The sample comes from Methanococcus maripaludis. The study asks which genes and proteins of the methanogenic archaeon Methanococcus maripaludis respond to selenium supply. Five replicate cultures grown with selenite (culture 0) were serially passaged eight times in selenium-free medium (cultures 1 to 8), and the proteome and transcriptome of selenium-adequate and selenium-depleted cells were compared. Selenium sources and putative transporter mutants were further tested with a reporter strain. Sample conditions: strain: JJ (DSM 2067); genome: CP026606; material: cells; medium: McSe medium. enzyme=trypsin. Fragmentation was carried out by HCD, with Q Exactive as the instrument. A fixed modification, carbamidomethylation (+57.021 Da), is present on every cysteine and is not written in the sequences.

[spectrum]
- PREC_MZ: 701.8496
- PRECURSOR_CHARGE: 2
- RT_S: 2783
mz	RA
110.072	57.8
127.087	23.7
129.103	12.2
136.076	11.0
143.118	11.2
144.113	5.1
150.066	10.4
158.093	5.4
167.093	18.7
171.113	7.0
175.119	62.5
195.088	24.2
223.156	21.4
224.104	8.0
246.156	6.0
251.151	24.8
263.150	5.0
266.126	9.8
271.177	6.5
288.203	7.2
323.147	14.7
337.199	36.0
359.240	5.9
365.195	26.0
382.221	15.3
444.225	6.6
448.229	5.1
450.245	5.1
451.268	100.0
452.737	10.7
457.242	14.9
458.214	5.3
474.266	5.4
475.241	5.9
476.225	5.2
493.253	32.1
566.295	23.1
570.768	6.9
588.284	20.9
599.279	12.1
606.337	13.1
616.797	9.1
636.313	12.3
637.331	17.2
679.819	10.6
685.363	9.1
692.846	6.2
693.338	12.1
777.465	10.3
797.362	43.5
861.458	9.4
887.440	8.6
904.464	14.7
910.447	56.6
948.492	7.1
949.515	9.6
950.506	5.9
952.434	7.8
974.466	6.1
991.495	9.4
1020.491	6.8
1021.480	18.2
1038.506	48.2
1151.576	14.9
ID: GLGHQICADYLR, very high, 99%
Mods: only the fixed ones; Chemical formula: C60H95N19O18S; Calculated mass: 1401.6823 Da; Error: +1.7 ppm; Explained intensity: 68%; Protein match: tRNA-splicing ligase RtcB (rtcB, Q6LXF9); Protein positions: 239-250; Protein's organism: Methanococcus maripaludis; Order not fixed by the main ion series: G1-L2
Interpreted peaks:
| m/z | ion |
|---|---|
| 110.07 | Imm-H |
| 136.08 | Imm-Y |
| 143.12 | a2 |
| 158.09 | y1-NH3 |
| 167.09 | int GH-CO |
| 171.11 | b2 |
| 175.12 | y1 |
| 195.09 | int GH |
| 266.13 | int HQ |
| 271.18 | y2-NH3 |
| 288.20 | y2 |
| 323.15 | int GHQ |
| 337.20 | a4 |
| 365.20 | b4 |
| 451.27 | y3 |
| 475.24 | b5-H2O |
| 476.23 | b5-NH3 |
| 493.25 | b5 |
| 566.30 | y4 |
| 588.28 | y9²⁺ |
| 606.34 | b6 |
| 616.80 | y10²⁺ |
| 637.33 | y5 |
| 692.85 | precursor-H2O²⁺ |
| 693.34 | precursor-NH3²⁺ |
| 797.36 | y6 |
| 910.45 | y7 |
| 952.43 | b9 |
| 1020.49 | y8-H2O |
| 1021.48 | y8-NH3 |
| 1038.51 | y8 |